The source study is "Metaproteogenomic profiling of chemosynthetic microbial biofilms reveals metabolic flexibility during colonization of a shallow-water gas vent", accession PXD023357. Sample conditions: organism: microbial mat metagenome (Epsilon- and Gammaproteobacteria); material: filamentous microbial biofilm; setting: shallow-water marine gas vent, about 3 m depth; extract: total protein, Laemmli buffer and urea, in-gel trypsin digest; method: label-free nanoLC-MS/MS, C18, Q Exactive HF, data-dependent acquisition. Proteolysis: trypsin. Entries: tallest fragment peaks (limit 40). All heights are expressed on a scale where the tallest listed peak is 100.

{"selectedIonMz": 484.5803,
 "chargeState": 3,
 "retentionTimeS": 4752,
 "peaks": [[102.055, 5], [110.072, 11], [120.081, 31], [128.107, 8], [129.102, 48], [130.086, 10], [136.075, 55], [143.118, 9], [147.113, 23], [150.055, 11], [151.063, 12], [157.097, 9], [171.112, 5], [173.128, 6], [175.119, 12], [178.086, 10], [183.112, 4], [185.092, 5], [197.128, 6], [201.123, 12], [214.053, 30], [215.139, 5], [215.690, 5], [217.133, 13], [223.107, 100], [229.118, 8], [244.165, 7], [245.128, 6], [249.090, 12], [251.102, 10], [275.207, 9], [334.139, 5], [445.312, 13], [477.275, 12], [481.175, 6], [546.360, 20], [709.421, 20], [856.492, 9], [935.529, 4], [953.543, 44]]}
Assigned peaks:
* 147.113 = y1 +K
* 275.207 = y2 +K
* 445.312 = y4 +GL
* 546.360 = y5 +T
* 709.421 = y6 +Y
* 856.492 = y7 +F
* 953.543 = y8 +P
* 477.275 = y8(2+)
* 251.102 = b2 +SY
* 129.102 = y1-18
* 130.086 = y1-17
* 935.529 = y8-18
* 334.139 = b3-18
* 481.175 = b4-18
* 223.107 = a2
* 143.118 = internal GL-28
* 171.112 = internal GL
* 217.133 = internal PF-28
* 245.128 = internal PF
* 249.090 = internal TM(+15.99)
* 120.081 = imm(F)
* 136.075 = imm(Y)
Suggested sequence: SYTM(+15.99)PFYTGLKK (very high)
Mods: oxidation on M4
Calculated monoisotopic mass: 1450.7166 Da
Matched intensity: 74%
Backbone bonds with an ion: 8 of 11
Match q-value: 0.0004